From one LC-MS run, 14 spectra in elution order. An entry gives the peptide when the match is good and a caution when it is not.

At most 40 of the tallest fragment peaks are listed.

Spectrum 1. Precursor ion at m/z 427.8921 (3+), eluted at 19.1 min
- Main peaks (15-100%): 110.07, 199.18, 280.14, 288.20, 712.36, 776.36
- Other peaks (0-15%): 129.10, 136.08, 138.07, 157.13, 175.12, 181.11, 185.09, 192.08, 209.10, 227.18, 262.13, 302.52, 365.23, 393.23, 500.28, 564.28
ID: LLAAHPDM(ox)EIR
Reliability: 99%
Close rivals: none close
Fragment ions:
mz,ion
110.07,imm H
175.12,y1
181.11,internal-AH-CO
199.18,a2
209.10,internal-AH
227.18,b2
280.14,internal-AAH
288.20,y2
393.23,internal-LAAH
500.28,y4-CH4SO
564.28,y4
712.36,y6-CH4SO
776.36,y6

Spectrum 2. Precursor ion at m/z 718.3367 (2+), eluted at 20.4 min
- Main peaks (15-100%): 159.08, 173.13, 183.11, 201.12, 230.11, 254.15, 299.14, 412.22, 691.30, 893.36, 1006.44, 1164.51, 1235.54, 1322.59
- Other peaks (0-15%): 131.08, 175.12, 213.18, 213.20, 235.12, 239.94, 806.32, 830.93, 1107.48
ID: ISAGTISDERGTND
Reliability: 99%
Close rivals: none close
Fragment ions:
mz,ion
131.08,internal-SA-CO
159.08,internal-SA
173.13,a2
183.11,b2-H2O
201.12,b2
230.11,internal-AGT
254.15,b3-H2O
412.22,b5-H2O
691.30,y6
806.32,y7
893.36,y8
1006.44,y9
1107.48,y10
1164.51,y11
1235.54,y12

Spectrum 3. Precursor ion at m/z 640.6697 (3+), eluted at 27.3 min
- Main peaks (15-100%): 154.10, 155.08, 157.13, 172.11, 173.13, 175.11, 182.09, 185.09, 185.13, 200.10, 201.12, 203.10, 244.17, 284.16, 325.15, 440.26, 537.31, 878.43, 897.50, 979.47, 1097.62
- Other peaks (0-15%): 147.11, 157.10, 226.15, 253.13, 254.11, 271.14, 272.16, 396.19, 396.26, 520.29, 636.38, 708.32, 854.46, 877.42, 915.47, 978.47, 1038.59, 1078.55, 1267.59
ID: QAAAAVDRDGETVVPPAPR
Reliability: 90%
Close rivals: none close
Fragment ions:
mz,ion
172.11,y3²⁺
182.09,b2-H2O
200.10,b2
253.13,b3-H2O
254.11,b3-NH3
271.14,b3
325.15,b4-NH3
396.19,b5-NH3
440.26,y4
520.29,y5-NH3
537.31,y5
636.38,y6
1267.59,b13-NH3

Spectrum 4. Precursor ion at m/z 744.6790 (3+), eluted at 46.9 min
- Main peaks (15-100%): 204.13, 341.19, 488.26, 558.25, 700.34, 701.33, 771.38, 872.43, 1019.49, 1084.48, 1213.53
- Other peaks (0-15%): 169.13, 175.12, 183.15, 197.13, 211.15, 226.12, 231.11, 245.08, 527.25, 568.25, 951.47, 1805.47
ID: DKGEGAPLSGGDEFTAPDFHGK
Reliability: 90%
Close rivals: none close
Fragment ions:
mz,ion
183.15,internal-PL-CO
204.13,y2
211.15,internal-PL
226.12,b2-H2O
245.08,internal-DE
341.19,y3
488.26,y4
558.25,b6
700.34,y6
771.38,y7
872.43,y8
1019.49,y9
1084.48,b12
1213.53,b13

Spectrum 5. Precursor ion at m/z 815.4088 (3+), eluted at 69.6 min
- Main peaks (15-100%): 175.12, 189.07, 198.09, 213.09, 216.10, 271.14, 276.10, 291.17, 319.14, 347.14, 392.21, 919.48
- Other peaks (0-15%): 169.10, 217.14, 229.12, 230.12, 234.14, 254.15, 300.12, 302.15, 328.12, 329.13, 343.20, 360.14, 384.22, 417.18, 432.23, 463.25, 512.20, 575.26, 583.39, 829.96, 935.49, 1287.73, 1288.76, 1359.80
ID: ASGMIDPDPSDAPTRPILFATGSK
Reliability: 90%
Close rivals: none close
Fragment ions:
mz,ion
169.10,internal-AP
189.07,internal-GM
198.09,b3-H2O
213.09,internal-DP
216.10,b3
229.12,internal-ID
234.14,y2
276.10,internal-SGM
291.17,y3
300.12,internal-DPS
302.15,internal-GMI
319.14,a4
329.13,b4-H2O
347.14,b4
392.21,y4
417.18,internal-GMID
463.25,y5
935.49,y18²⁺
1287.73,y12

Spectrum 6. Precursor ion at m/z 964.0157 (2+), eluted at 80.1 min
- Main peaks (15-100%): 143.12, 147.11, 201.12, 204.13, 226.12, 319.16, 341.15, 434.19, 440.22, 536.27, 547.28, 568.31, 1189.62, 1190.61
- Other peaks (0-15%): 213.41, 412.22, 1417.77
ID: GLPQDVKPGDFLLIDDGK
Reliability: 90%
Close rivals: none close
Fragment ions:
mz,ion
143.12,a2
147.11,y1
204.13,y2
319.16,y3
341.15,internal-PQD
434.19,y4
440.22,internal-PQDV
547.28,y5
568.31,internal-PQDVK
1189.62,y11

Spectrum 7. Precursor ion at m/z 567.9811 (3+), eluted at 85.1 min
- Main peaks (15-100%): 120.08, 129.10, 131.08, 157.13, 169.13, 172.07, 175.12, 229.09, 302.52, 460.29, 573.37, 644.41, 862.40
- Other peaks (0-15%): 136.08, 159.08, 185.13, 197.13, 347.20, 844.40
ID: SAGFRDLDPVAILTAR
Reliability: 90%
Close rivals: none close
Fragment ions:
mz,ion
120.08,imm F
131.08,a2
157.13,internal-AI-CO
159.08,b2
169.13,internal-PV-CO
175.12,y1
185.13,internal-AI
197.13,internal-PV
347.20,y3
460.29,y4
573.37,y5
644.41,y6
844.40,b8-H2O
862.40,b8

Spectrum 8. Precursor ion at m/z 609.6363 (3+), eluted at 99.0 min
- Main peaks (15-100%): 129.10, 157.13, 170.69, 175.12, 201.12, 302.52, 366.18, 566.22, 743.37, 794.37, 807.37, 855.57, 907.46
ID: DHLELGELLGAIDM(ox)ER
Reliability: 60%
Close rivals: DHLEIGEILGAIDM(ox)ER - 20%; DHLEIGELLGAIDM(ox)ER - 10%
The I/L forms fit the peaks equally well.
Fragment ions, taking the likeliest candidate:
mz,ion
175.12,y1
366.18,b3
566.22,y4
743.37,y7-CH4SO
794.37,b7
807.37,y7
907.46,b8

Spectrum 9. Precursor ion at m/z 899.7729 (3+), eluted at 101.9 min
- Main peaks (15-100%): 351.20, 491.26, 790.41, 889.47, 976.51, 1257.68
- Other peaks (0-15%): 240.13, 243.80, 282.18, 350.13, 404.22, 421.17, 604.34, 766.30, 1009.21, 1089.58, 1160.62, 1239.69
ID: SDFADTFTQVDAAAPALSVGELSTQR
Reliability: 90%
Close rivals: none close
Fragment ions:
mz,ion
240.13,internal-AAP
282.18,internal-PAL
350.13,b3
404.22,y3
421.17,b4
491.26,y4
604.34,y5
766.30,b7-H2O
790.41,y7
889.47,y8
976.51,y9
1089.58,y10
1160.62,y11
1257.68,y12

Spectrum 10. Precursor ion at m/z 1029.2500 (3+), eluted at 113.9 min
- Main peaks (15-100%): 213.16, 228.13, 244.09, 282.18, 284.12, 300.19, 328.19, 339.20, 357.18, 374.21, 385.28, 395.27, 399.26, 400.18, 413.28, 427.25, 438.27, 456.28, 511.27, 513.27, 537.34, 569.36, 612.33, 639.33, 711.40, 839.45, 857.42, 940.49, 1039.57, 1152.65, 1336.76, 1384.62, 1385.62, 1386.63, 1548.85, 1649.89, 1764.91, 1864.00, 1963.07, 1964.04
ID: VISLVGVQDIVVVDTPDALLVTTVQHAQR
Reliability: 99%
Close rivals: none close
Fragment ions:
mz,ion
213.16,b2
228.13,internal-VQ
244.09,internal-QD
282.18,b3-H2O
284.12,internal-PDA
300.19,b3
328.19,internal-DIV
357.18,internal-QDI
374.21,y3
385.28,a4
395.27,b4-H2O
400.18,internal-GVQD
413.28,b4
427.25,internal-DIVV
511.27,y4
569.36,b6
639.33,y5
839.45,y7
940.49,y8
1039.57,y9
1152.65,y10
1336.76,y12
1548.85,y14
1649.89,y15
1764.91,y16
1864.00,y17
1963.07,y18

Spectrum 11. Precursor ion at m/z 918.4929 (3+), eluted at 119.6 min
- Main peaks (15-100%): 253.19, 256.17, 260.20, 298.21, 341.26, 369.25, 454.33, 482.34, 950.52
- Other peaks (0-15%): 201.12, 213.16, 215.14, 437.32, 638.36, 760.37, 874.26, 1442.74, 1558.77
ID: LALALLEEETLDHNQIAEIFTEIK
Reliability: 90%
Close rivals: none close
Fragment ions:
mz,ion
215.14,internal-TL
256.17,internal-ALA
260.20,y2
298.21,b3
341.26,a4
369.25,b4
482.34,b5
950.52,y8

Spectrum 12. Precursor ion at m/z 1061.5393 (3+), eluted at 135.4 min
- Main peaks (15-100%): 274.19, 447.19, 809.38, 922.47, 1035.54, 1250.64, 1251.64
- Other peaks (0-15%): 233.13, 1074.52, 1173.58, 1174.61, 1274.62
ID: FLADSGLGAGNAVTPYGELVGSALLGFESDVR
Reliability: 90%
Close rivals: none close
Fragment ions:
mz,ion
274.19,y2
447.19,internal-PYGE
809.38,y7
922.47,y8
1035.54,y9
1074.52,b12
1173.58,b13
1250.64,y12
1251.64,y12 M+1
1274.62,b14

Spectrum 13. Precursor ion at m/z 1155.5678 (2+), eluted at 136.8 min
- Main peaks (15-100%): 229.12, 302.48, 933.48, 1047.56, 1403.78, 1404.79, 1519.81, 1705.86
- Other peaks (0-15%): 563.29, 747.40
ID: IDETFGEDPFLIGELASAMVR
Reliability: 90%
Close rivals: none close
Fragment ions:
mz,ion
229.12,b2
563.29,y5
747.40,y7
933.48,y9
1403.78,y13
1404.79,y13 M+1

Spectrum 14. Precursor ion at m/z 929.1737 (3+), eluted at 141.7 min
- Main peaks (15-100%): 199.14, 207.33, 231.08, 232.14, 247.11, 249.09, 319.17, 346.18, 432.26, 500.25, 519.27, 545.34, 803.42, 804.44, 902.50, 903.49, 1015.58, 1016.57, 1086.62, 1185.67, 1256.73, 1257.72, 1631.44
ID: VVM(ox)TALGLADGDEKLAVALVEEIISGR
Reliability: 90%
Close rivals: none close
Fragment ions:
mz,ion
199.14,b2
231.08,internal-M(ox)T-H2O
232.14,y2
247.11,internal-VM(ox)
249.09,internal-M(ox)T
319.17,y3
346.18,b3
432.26,y4
500.25,b5-H2O
545.34,y5
803.42,y7
902.50,y8
1015.58,y9
1086.62,y10
1185.67,y11
1256.73,y12

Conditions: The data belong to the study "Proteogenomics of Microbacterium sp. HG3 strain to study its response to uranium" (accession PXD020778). Source organism: Microbacterium sp. Sample details: strain: HG3. The digest was prepared with trypsin. Mass spectrometer used: Q Exactive HF.